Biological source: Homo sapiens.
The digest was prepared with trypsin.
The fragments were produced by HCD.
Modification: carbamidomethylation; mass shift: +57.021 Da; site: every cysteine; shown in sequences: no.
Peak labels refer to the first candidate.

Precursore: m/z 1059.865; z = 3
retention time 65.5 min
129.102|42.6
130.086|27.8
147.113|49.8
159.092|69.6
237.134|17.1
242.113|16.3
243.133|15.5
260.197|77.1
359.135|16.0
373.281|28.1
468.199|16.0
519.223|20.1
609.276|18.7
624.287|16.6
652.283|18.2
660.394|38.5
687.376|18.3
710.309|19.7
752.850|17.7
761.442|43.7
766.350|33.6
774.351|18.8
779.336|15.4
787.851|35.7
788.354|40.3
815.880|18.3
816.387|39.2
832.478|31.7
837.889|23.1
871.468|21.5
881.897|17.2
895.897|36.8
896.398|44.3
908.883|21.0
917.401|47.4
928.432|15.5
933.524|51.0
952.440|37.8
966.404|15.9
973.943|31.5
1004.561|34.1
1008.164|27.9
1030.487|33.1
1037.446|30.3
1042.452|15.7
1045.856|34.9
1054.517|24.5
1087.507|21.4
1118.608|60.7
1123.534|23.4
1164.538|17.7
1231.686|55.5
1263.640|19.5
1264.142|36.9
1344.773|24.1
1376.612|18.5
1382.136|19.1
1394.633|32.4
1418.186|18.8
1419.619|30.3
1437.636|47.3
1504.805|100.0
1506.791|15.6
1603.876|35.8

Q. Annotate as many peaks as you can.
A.
ion	m/z
a1	129.102
y1-NH3	130.086
y1	147.113
W immonium	159.092
internal HV	237.134
internal LE	243.133
y2	260.197
internal WGD	359.135
y3	373.281
internal AHVC	468.199
b9(2+)	519.223
a5	624.287
b5	652.283
y6	660.394
b13-H2O(2+)	710.309
y7	761.442
b14-NH3(2+)	779.336
b14(2+)	787.851
b14(2+) iso1	788.354
y8	832.478
b16-NH3(2+)	908.883
b16(2+)	917.401
y9	933.524
b8	966.404
b17(2+)	973.943
y10	1004.561
b18(2+)	1030.487
b9	1037.446
b19(2+)	1087.507
y11	1118.608
b21-H2O(2+)	1164.538
y12	1231.686
y24(2+)	1263.640
y24(2+) iso1	1264.142
y13	1344.773
b26-NH3(2+)	1394.633
y27(2+)	1418.186
b13-H2O	1419.619
b13	1437.636
y14	1504.805
y15	1603.876

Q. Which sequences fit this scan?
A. [+43.0058]-LWGDHGQEALESAHVCLINATATGTEILK
Match probability: 99%